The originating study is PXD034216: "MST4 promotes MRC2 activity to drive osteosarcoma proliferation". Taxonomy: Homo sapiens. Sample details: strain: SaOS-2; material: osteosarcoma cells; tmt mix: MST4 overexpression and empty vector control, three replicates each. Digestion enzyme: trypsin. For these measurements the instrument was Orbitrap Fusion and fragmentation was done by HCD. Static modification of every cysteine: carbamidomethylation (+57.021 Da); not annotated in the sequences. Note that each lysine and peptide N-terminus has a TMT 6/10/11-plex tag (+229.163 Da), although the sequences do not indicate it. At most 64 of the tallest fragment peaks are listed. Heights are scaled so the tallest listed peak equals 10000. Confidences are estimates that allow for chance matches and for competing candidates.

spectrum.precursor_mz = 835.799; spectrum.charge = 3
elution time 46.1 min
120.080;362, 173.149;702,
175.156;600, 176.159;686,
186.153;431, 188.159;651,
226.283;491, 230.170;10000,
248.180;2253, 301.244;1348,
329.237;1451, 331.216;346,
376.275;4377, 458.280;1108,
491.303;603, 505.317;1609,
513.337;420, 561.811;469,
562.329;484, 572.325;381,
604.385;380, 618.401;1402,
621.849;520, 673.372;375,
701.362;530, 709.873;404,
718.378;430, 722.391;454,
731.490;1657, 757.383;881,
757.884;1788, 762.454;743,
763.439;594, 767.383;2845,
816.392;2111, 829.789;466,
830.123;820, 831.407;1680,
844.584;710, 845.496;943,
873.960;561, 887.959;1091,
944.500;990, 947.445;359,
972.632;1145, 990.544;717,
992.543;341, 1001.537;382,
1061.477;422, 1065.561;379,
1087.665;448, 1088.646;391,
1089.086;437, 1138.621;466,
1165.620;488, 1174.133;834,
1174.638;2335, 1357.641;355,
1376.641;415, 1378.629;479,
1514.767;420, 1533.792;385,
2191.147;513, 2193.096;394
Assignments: 376.275 y1 +K, 505.317 y2 +E, 618.401 y3 +L, 731.490 y4 +L, 844.584 y5 +I, 972.632 y6 +Q, 1087.665 y7 +D, 845.496 y10 2+ +MNK, 1089.086 y14 2+, 329.237 b1 +V, 458.280 b2 +E, 572.325 b3 +N, 701.362 b4 +E, 816.392 b5 +D, 947.445 b6 +M, 1061.477 b7 +N, 709.873 b8 2+ +K, 767.383 b9 2+ +D, 831.407 b10 2+ +Q, 887.959 b11 2+ +I, 944.500 b12 2+ +L, 1065.561 b14 2+ +LE, 992.543 b13-NH3 2+, 301.244 a1, 673.372 a4, 829.789 precursor-H2O 3+, 830.123 precursor-NH3 3+, 718.378 internal DMNK, 230.170 whole tag
Match: VENEDMNKDQILLEK
Reliability: firm
Mods: only the fixed ones; Molecular formula: C100[13C]12H188N23[15N]3O35S; Calculated mass: 2504.3765 Da; Cleavages seen: 14 of 14